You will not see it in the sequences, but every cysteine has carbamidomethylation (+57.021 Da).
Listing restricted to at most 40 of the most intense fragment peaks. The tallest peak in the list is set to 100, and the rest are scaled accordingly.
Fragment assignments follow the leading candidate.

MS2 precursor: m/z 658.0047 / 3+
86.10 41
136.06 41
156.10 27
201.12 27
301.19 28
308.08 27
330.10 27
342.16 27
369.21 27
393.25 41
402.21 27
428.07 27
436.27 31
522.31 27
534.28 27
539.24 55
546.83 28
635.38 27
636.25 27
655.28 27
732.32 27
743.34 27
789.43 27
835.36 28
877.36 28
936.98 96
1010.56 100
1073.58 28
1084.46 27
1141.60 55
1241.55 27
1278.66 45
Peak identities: 393.25 is y3; 635.38 is y5; 1010.56 is y8; 1141.60 is y9; 1278.66 is y10; 936.98 is y15++; 201.12 is b2; 539.24 is b9++; 86.10 is imm L/I
Best match: (+28.03)-ATYTQTHMDFIIEAFK(+28.03), probability 0.90
Chemical formula: C92H138N20O26S
Calculated mass: 1970.9812 Da
Error: +5.6 ppm
Share of listed intensity explained: 43%
Cleavages seen: 8 of 15
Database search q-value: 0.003
From protein: Tryptophanase (tnaA, Q8XB34)
Protein positions: 425-440
Observed mass: 1970.992 Da
Order not fixed by the main ion series: Y3-T6, F10-I11, I12-E13, A14-K16

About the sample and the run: Source species: Escherichia coli. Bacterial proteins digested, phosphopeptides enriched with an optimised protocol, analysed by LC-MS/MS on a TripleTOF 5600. Sample details: extract: phosphopeptide enrichment. Proteolysis was carried out with trypsin. Instrument of acquisition: TripleTOF 5600.